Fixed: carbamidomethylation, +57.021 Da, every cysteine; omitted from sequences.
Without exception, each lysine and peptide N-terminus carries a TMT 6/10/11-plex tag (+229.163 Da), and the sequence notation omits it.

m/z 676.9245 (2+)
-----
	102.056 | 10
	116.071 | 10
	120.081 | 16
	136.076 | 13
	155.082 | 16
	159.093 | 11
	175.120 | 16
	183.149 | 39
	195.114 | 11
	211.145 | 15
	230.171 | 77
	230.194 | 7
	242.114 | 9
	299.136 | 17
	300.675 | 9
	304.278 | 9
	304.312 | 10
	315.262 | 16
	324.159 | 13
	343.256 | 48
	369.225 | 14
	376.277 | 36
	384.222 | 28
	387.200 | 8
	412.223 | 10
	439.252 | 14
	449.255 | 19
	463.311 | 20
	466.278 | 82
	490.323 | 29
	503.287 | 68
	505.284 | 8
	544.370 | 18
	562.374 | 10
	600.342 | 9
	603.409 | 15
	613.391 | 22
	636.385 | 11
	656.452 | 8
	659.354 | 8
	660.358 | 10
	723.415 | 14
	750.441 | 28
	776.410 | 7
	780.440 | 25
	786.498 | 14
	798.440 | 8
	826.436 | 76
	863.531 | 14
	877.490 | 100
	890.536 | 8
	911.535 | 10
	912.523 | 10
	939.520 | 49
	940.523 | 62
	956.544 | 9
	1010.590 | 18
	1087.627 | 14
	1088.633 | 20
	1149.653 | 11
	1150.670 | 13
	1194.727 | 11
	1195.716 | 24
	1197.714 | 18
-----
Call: LFIGMVSK
P(correct): 0.99
Modifications: only the fixed ones; Molecular formula: C58[13C]8H111N11[15N]2O14S; Theoretical neutral mass: 1351.8303 Da; Mass error: +3.0 ppm; Explained intensity: 26%; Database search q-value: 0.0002; Precursor neutral mass: 1351.834 Da; Stretches of unproven order: G4-M5
Annotated peaks: 376.277 -> y1+; 463.311 -> y2+; 562.374 -> y3+; 750.441 -> y5+; 863.531 -> y6+; 1010.590 -> y7+; 343.256 -> b1+; 490.323 -> b2+; 603.409 -> b3+; 890.536 -> b6+; 544.370 -> y3-H2O+; 315.262 -> a1+; 120.081 -> Imm-F; 230.171 -> intact tag

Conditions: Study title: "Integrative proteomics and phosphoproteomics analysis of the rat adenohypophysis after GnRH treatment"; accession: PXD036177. The analysed material came from Rattus norvegicus. Digestion protease: trypsin. Acquisition: HCD on Q Exactive HF.